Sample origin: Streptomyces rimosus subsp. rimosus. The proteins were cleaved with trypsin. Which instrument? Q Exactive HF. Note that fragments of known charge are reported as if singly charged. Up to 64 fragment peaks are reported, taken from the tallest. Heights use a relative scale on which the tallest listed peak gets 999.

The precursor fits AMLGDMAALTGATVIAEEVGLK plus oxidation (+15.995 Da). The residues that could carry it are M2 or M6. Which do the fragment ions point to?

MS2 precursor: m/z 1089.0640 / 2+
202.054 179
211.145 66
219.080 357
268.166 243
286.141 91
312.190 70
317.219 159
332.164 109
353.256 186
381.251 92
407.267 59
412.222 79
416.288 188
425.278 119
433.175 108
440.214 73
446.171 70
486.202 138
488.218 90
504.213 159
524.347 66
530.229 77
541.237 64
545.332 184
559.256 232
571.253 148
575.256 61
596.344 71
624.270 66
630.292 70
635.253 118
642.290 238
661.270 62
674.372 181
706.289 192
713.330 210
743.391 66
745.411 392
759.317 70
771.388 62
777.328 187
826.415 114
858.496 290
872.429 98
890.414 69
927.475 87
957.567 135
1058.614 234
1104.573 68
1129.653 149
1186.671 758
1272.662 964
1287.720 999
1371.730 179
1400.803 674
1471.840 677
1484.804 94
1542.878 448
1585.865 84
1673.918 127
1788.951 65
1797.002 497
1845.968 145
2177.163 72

It is on M2, making the peptide AM[Oxidation]LGDMAALTGATVIAEEVGLK. Localization to M2 is in line with b2+ at 219.080, b5+ at 504.213 and y19+ at 1845.968; localization to M6 is not.

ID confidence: confident
What each peak is:
m/z 1287.72: y13+
m/z 1186.67: y12+
m/z 1471.84: y15+
m/z 1400.80: y14+
m/z 1542.88: y16+
m/z 745.41: y7+
m/z 219.08: b2+
m/z 858.50: y8+
m/z 268.17: b3-CH4SO+
m/z 642.29: b7-CH4SO+
m/z 1058.61: y10+
m/z 713.33: b8-CH4SO+
m/z 706.29: b7+
m/z 416.29: y4+
m/z 777.33: b8+
m/z 545.33: y5+
m/z 674.37: y6+
m/z 504.21: b5+
m/z 317.22: y3+
m/z 1129.65: y11+
m/z 571.25: b6-CH4SO+
m/z 1845.97: y19+
m/z 486.20: b5-H2O+
m/z 957.57: y9+
m/z 1673.92: y17+
m/z 635.25: b6+
m/z 826.42: b9-CH4SO+
m/z 332.16: b3+
m/z 433.18: internal-M[Oxidation]LGD
m/z 286.14: internal-LGD
m/z 440.21: b5-CH4SO+
m/z 759.32: b8-H2O+
m/z 890.41: b9+
m/z 1788.95: y18+